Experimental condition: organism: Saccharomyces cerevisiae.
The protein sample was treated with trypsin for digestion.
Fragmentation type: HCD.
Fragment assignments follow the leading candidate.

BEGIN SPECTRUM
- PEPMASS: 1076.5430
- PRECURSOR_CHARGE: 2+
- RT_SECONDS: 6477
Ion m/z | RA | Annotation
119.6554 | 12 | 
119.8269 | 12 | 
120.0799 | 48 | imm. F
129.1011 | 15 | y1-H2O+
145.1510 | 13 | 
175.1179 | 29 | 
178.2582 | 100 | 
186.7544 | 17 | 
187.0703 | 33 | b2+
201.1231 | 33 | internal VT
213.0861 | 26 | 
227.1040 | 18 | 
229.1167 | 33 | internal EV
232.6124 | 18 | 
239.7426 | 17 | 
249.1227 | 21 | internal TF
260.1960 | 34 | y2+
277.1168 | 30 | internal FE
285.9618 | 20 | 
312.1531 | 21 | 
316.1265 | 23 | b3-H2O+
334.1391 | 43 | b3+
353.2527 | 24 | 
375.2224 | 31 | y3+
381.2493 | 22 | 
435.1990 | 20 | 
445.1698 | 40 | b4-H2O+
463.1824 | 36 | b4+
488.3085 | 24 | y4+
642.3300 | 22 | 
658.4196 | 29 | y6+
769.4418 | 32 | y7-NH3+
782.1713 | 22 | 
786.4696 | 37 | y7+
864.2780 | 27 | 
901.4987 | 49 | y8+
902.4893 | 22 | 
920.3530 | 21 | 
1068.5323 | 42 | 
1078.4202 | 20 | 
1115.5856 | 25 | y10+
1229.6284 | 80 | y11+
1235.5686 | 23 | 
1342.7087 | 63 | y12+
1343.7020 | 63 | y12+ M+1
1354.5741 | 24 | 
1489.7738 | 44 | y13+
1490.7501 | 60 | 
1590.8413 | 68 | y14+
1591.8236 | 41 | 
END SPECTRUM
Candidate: EGFEVTFLNVDDQGLIDLK - 99%
PTMs: none; Formula: C97H150N22O33; Calculated monoisotopic mass: 2151.0736 Da; Mass error: -1.0 ppm; Intensity explained: 57%; Bond coverage: 14 of 18